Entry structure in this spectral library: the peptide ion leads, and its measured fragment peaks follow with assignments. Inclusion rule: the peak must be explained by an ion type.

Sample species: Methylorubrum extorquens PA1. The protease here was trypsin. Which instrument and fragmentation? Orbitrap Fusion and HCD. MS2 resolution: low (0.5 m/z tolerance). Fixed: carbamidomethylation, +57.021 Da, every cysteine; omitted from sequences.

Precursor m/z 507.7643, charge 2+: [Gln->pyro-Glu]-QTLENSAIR
157.14;50 y1-H2O
175.07;320 y1
185.15;88 a2
213.19;64 b2
288.10;294 y2
298.22;59 a3
308.11;232 b3-H2O
326.13;108 b3
359.23;284 y3
392.90;139 y7-H2O^2
429.16;40 y4-NH3
446.34;483 y4
455.21;72 b4
542.34;78 y5-H2O
560.32;999 y5
561.30;122 y5 isotope
638.36;81 b6-H2O
656.25;46 b6
672.40;216 y6-NH3
673.49;40 y6-NH3 isotope
689.42;487 y6
690.35;127 y6 isotope
P(correct): 99%

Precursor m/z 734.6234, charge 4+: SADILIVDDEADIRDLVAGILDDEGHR
159.06;295 b2
175.04;107 y1
274.11;999 b3
369.14;221 y3 or b4-H2O
387.18;396 b4
421.18;146 y7^2
482.23;200 b5-H2O
498.17;166 y4
500.28;349 b5
501.23;110 b5 isotope
541.94;144 y10^2
613.27;245 y5
742.25;206 y20^3
840.25;456 y15^2
841.40;581 y7
842.56;242 y7 isotope
897.93;165 y16^2
933.46;210 y17^2
1011.59;198 y9
1012.50;111 y9 isotope
1055.29;215 y19^2
1082.65;128 y10
1083.69;105 y10 isotope
1112.93;780 y20^2
1162.42;648 b22^2 or y21^2
P(correct): 99%

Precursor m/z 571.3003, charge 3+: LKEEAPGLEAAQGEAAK
129.15;325 y1-H2O
218.23;127 y2
289.16;237 y3
419.81;113 b8^2
458.20;222 y5-NH3
475.26;772 y5
476.25;216 y5 isotope
484.31;336 b9^2
500.32;120 b4
586.34;424 y6-NH3
603.33;489 y6
674.42;997 y7
675.43;230 y7 isotope
725.38;684 b7
726.46;152 b7 isotope
745.46;999 y8
746.48;231 y8 isotope
838.52;462 b8
839.46;238 b8 isotope
874.49;212 y9
875.37;143 y9 isotope
967.48;258 b9
968.56;153 b9 isotope
P(correct): 98%

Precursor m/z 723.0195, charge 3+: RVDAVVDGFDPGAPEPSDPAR
120.24;196 immonium F
343.25;539 y3
434.79;899 y8^2
440.23;124 y4-H2O
470.37;245 y9^2
547.47;474 y11^2
586.47;123 b11^2
640.49;123 b6
642.28;593 y6
650.33;166 b13^2
868.57;999 y8
869.40;345 y8 isotope
959.74;202 b9
996.36;153 y10
1074.59;487 b10
1075.60;243 b10 isotope
1093.57;160 y11
P(correct): 99%

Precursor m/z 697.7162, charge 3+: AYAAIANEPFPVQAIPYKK
120.16;264 immonium F
136.12;783 immonium Y
207.10;917 a2
235.08;932 b2
306.07;999 b3
377.18;685 b4
462.29;198 a5
522.69;566 y9^2
535.39;677 y4
644.86;698 y11^2
691.99;452 p-H2O^3
700.14;354 y12-H2O^2
801.77;273 y14^2
858.17;649 y15^2
893.82;185 y16^2
929.14;414 y17^2
1043.70;376 y9
1287.74;455 y11
P(correct): 99%